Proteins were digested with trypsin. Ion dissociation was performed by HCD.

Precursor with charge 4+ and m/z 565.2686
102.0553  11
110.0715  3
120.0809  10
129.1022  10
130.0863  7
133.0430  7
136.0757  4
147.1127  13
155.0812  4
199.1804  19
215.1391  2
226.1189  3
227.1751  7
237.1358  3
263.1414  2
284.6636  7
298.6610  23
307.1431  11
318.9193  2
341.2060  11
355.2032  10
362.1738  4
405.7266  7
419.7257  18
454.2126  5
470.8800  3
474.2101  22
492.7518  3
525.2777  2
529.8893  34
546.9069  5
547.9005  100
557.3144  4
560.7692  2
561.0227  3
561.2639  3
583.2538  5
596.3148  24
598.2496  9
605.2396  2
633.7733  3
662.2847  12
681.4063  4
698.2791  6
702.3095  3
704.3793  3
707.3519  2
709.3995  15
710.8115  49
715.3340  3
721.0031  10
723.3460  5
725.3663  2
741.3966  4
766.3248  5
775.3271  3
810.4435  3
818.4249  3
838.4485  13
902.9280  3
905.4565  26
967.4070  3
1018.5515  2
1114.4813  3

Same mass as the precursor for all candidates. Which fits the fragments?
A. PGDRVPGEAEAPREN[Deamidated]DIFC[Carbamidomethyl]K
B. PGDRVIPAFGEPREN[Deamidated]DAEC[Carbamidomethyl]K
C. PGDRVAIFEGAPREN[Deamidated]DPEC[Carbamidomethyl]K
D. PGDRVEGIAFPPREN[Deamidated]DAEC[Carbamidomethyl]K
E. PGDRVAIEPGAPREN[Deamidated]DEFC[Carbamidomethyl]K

Answer: E
Per candidate, the matched b and y ions number 8 for A, 6 for B, 11 for C, 6 for D and 22 for E.

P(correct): 0.99
Matched peaks: 102.0553 imm(E); 120.0809 imm(F); 129.1022 y1-H2O; 130.0863 y1-NH3; 133.0430 imm(C(cam)); 147.1127 y1; 155.0812 b2; 226.1189 internal PGA; 263.1414 b5++; 298.6610 b6++; 307.1431 y2; 355.2032 b7++; 419.7257 b8++; 454.2126 y3; 474.2101 y12+++; 525.2777 b5; 560.7692 parent-H2O++++; 561.0227 parent-H2O++++ isotope; 583.2538 y4; 596.3148 b6; 598.2496 y9++; 633.7733 y10++; 662.2847 y11++; 681.4063 a7; 698.2791 y5; 709.3995 b7; 710.8115 y12++; 721.0031 y19+++; 766.3248 y13-H2O++; 775.3271 y13++; 810.4435 a8; 838.4485 b8; 902.9280 b17++